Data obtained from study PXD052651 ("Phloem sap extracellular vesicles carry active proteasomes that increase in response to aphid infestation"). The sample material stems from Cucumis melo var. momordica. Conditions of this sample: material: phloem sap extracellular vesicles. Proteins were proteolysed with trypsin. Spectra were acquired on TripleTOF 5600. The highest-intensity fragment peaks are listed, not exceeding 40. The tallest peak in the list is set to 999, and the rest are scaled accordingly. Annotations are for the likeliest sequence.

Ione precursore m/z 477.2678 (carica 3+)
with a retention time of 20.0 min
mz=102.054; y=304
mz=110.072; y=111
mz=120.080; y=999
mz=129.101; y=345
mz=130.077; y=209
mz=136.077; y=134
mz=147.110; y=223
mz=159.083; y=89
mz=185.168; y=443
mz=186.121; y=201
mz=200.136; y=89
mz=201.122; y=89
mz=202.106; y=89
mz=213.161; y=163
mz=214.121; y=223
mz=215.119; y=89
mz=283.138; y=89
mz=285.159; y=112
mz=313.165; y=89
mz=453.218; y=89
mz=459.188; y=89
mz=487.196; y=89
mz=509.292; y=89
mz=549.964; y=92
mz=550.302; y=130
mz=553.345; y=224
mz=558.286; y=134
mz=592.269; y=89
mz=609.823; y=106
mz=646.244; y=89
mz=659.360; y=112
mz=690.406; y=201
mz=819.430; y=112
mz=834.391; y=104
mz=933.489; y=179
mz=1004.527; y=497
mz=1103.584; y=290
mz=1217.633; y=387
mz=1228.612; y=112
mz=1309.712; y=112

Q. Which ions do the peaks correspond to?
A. 553.345 y5 | 690.406 y6 +H | 933.489 y8 +NE | 1004.527 y9 +A | 1103.584 y10 +V | 1217.633 y11 +N | 213.161 b2 +IV | 129.101 y1-H2O | 185.168 a2 | 102.054 E immonium | 110.072 H immonium

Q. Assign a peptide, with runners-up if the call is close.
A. IVNVANEHGVHLK [secure]

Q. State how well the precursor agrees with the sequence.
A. Error -1.5 ppm vs. calculated m/z 477.2685.